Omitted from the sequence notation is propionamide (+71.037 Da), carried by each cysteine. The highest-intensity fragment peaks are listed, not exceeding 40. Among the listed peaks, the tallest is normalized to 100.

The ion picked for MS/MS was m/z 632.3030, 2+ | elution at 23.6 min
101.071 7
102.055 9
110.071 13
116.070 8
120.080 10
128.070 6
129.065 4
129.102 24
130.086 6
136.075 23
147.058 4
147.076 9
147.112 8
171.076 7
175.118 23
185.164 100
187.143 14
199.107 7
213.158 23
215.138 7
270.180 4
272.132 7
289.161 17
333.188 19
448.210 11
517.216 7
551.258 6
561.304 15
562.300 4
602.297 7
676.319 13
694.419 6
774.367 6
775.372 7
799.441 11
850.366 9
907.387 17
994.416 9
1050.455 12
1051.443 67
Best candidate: VIGSGCN(deam)LDSAR (confidence 99%)
Calculated monoisotopic mass: 1262.5925 Da
Mass error: -0.8 ppm
Bonds covered: 9 of 11
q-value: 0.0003
Order not fixed by the main ion series: V1-I2, S10-A11
Fragment assignments:
101.071 7 ?
102.055 9 ?
110.071 13 ?
116.070 8 ?
120.080 10 ?
128.070 6 ?
129.065 4 ?
129.102 24 ?
130.086 6 ?
136.075 23 ?
147.058 4 ?
147.076 9 ?
147.112 8 ?
171.076 7 ?
175.118 23 y1
185.164 100 a2
187.143 14 ?
199.107 7 ?
213.158 23 b2
215.138 7 ?
270.180 4 b3
272.132 7 ?
289.161 17 ?
333.188 19 y3
448.210 11 y4
517.216 7 y10-18^2
551.258 6 ?
561.304 15 y5
562.300 4 ?
602.297 7 ?
676.319 13 y6
694.419 6 ?
774.367 6 ?
775.372 7 ?
799.441 11 ?
850.366 9 y7
907.387 17 y8
994.416 9 y9
1050.455 12 ?
1051.443 67 y10

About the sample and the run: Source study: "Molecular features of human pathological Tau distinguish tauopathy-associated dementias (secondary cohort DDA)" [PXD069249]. The sample under study is from Homo sapiens. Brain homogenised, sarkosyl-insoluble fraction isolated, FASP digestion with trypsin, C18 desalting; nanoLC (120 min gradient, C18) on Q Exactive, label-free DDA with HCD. Conditions of this sample: material: brain tissue, Brodmann area 39; extract: sarkosyl-insoluble fraction; clinical group: Pick's disease. Proteins were proteolysed with trypsin. Spectra were recorded on Q Exactive HF using HCD fragmentation.